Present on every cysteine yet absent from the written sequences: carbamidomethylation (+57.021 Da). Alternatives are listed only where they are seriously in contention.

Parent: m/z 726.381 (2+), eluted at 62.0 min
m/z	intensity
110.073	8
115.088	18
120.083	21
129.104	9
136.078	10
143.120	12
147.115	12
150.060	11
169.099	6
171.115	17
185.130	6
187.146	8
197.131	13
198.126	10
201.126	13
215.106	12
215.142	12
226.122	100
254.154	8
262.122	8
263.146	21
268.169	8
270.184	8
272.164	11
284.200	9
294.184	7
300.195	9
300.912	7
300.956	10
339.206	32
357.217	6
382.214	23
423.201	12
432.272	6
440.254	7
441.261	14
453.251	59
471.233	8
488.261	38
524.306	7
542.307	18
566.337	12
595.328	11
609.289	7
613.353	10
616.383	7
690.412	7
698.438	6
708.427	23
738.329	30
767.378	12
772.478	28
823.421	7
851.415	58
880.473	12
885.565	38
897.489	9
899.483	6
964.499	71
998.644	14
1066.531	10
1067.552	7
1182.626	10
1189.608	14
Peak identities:
150.060 y1
263.146 y2
488.261 y4
215.106 b2
423.201 b4
609.289 b5
738.329 b6
851.415 b7
964.499 b8
1189.608 b10
471.233 y4-NH3
823.421 a7
339.206 internal IPQ
542.307 internal WEII
110.073 imm(H)
Possible sequences:
- VDAHWEIIPQIM [very strong, 99%]
Modifications: none
Chemical formula: C67H102N16O18S
Intensity explained: 33%
Cleavages seen: 8 of 11
Precursor neutral mass: 1450.747 Da
Residues whose order the peaks leave open: V1-D2, A3-H4, P9-Q10

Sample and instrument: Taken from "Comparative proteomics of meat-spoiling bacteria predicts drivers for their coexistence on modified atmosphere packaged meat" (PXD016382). Experimental condition: material: bacterial cells; medium: meat simulation medium; time: exponential growth phase. Enzyme: trypsin. Recorded with HCD fragmentation (instrument: Q Exactive HF-X).